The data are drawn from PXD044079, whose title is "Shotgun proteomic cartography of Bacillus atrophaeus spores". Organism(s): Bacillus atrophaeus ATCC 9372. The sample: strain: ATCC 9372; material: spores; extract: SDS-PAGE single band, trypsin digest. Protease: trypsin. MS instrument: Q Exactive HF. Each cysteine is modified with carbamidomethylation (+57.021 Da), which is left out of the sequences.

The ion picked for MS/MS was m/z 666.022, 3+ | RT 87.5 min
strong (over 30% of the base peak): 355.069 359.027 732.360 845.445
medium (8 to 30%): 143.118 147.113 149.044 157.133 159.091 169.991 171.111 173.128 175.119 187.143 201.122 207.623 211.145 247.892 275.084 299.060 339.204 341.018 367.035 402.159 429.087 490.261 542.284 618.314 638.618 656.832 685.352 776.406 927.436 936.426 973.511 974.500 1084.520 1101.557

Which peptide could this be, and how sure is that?
AVTQGDIPLQQINQSVER 99%

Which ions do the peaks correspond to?
175.119 = y1 | 490.261 = y4 | 618.314 = y5 | 732.360 = y6 | 845.445 = y7 | 973.511 = y8 | 1101.557 = y9 | 171.111 = b2 | 685.352 = b7 | 1084.520 = y9-NH3 | 542.284 = y9-H2O^2 | 143.118 = a2 | 339.204 = int. PLQ | 402.159 = int. TQGD